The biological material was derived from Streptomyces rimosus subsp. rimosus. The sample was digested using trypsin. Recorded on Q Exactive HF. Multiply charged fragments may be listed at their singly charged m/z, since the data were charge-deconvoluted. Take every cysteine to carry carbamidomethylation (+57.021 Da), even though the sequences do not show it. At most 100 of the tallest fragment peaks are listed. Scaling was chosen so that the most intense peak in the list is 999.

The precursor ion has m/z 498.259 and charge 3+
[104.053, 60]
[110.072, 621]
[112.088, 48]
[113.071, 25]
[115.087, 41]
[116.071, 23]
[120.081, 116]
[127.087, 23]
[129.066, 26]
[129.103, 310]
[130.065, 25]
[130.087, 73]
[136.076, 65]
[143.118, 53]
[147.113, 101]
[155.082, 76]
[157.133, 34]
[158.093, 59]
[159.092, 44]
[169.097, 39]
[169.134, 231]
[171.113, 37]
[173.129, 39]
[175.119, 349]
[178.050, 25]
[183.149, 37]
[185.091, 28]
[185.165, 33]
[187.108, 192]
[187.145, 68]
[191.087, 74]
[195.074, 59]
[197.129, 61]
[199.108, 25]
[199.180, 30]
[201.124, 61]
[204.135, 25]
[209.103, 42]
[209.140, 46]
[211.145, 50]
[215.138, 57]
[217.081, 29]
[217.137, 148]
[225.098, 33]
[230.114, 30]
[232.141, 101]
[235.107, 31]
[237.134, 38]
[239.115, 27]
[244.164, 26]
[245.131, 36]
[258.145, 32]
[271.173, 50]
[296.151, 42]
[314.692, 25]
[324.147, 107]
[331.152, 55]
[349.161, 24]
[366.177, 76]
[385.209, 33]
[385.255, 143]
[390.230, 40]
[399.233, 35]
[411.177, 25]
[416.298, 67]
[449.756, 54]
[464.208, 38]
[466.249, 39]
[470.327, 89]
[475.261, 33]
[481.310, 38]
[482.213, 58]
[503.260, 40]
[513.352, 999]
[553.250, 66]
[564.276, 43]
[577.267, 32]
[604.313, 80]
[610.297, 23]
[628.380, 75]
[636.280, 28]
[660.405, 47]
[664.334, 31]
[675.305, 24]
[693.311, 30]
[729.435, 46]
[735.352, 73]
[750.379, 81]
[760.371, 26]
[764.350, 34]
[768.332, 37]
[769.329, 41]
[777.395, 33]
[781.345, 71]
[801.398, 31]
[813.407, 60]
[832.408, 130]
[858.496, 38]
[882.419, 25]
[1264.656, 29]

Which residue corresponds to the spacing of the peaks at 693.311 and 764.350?
Observed 71.039, residue mass 71.037, matched to alanine (A).

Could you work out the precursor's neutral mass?
(m/z − 1.00728) × 3 = 1491.755 Da.

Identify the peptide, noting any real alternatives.
NPHWSAATDPLRK [0.99]

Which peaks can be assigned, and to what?
y4	513.352
imm H	110.072
y1-H2O	129.103
y1	147.113
y5	628.380
y1-NH3	130.087
y3	416.298
b2-NH3	195.074
internal HWSA	482.213
b3-H2O	331.152
imm R-NH3	112.088
y6	729.435
imm W	159.092
b7	764.350
b6	693.311
internal SAA	230.114
y11-NH3	1264.656
y5 2+	314.692
internal HWS	411.177
b6-H2O	675.305
b3	349.161

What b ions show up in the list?
b3, b6 and b7.